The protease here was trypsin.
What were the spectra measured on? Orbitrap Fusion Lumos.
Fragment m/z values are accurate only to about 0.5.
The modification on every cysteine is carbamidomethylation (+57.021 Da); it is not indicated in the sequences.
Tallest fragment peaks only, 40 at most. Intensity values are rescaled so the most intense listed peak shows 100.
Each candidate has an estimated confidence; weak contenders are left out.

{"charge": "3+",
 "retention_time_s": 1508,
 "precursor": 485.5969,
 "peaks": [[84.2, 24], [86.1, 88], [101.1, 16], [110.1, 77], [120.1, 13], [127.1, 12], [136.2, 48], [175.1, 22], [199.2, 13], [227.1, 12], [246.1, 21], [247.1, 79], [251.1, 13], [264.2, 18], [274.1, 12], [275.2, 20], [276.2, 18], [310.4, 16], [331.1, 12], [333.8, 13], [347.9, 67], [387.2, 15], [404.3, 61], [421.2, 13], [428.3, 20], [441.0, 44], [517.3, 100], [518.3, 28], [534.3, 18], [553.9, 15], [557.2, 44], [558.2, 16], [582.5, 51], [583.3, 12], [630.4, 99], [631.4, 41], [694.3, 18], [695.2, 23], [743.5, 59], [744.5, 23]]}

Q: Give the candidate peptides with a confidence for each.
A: QYGPEHLIIQTR
ID confidence: almost certain, 99%

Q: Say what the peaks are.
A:
y1: 175.1
y2: 276.2
y3: 404.3
y4: 517.3
y5: 630.4
y6: 743.5
y7++: 441.0
y9++: 553.9
y10++: 582.5
y3-NH3: 387.2
b2-H2O: 274.1
b2-NH3: 275.2
b3-H2O: 331.1
b6-H2O: 694.3
b6-NH3: 695.2
b6-H2O++: 347.9
a1: 101.1
a2: 264.2
imm L/I: 86.1
imm H: 110.1
imm Y: 136.2
y4 isotope: 518.3
y5 isotope: 631.4
y6 isotope: 744.5

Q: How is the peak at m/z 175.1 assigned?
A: The peak at m/z 175.1 is y1: the last residue (R), charge 1+.

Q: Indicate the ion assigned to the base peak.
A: The ion at m/z 517.3 is y4, corresponding to the last 4 residues (IQTR), charge 1+.

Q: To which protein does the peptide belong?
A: Histidinol dehydrogenase (hisD, Q8X8T3, Escherichia coli), residues 322 to 333.

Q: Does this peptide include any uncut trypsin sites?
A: No missed cleavages.